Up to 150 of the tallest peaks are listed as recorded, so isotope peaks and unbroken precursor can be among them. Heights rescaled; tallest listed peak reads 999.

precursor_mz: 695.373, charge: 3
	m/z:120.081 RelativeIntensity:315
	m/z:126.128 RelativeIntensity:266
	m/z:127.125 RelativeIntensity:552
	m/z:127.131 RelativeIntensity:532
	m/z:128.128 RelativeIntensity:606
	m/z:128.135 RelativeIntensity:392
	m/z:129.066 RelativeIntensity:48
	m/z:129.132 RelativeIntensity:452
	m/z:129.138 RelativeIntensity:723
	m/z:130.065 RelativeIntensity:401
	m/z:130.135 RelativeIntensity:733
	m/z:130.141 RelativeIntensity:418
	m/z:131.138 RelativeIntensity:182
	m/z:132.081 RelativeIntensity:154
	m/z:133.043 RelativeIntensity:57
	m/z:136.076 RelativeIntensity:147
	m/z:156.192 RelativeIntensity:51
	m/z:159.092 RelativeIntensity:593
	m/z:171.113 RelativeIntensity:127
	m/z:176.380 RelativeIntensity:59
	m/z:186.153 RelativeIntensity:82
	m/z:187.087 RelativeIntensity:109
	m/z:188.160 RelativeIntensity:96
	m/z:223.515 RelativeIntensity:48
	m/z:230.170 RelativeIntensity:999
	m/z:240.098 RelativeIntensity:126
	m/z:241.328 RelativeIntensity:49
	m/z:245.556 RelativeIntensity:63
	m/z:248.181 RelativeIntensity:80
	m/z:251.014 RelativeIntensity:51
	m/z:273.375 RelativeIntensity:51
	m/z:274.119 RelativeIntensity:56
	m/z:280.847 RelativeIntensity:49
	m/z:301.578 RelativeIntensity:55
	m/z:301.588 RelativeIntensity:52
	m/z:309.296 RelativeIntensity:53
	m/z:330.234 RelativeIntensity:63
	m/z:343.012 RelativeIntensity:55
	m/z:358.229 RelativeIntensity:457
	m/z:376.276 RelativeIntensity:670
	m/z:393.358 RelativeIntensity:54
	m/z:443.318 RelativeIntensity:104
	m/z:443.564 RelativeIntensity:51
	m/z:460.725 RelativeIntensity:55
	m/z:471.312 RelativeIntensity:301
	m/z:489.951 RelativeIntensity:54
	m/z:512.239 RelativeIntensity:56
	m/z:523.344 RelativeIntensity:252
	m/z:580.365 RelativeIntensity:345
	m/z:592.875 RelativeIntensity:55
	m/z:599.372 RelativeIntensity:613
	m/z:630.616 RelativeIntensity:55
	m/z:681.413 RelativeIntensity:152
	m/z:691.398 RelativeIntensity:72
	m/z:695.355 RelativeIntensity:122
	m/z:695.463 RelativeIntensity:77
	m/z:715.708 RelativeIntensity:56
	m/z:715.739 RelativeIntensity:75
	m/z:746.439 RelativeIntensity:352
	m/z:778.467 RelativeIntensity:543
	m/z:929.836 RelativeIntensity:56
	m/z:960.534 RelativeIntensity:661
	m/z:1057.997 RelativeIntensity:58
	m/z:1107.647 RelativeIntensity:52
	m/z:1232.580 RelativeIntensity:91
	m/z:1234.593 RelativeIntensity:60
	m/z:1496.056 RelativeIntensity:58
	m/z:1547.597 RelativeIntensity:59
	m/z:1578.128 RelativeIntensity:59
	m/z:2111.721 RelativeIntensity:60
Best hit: (tmt)-QIQFVDWC(cam)PTGFK(tmt)
Confidence: confident, 99%
Chemical formula: C92[13C]8H148N20[15N]2O24S
Explained intensity: 77%
Cleavages seen: 10 of 12
Observed mass: 2083.097 Da
Peak assignments: 120.081 -> immonium F; 126.128 -> reporter ion; 127.125 -> reporter ion; 127.131 -> reporter ion; 128.128 -> reporter ion; 128.135 -> reporter ion; 129.132 -> reporter ion; 129.138 -> reporter ion; 130.135 -> reporter ion; 130.141 -> reporter ion; 131.138 -> reporter ion; 133.043 -> immonium C(cam); 159.092 -> immonium W; 230.170 -> tag ion; 330.234 -> a1; 358.229 -> b1; 376.276 -> y1; 443.318 -> a2; 471.312 -> b2; 523.344 -> y2; 580.365 -> y3; 599.372 -> b3; 681.413 -> y4; 746.439 -> b4; 778.467 -> y5; 960.534 -> b6

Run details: The protease here was trypsin. Which instrument? Q Exactive HF. Fragment m/z values are singly charged equivalents where a charge could be assigned, and as recorded otherwise.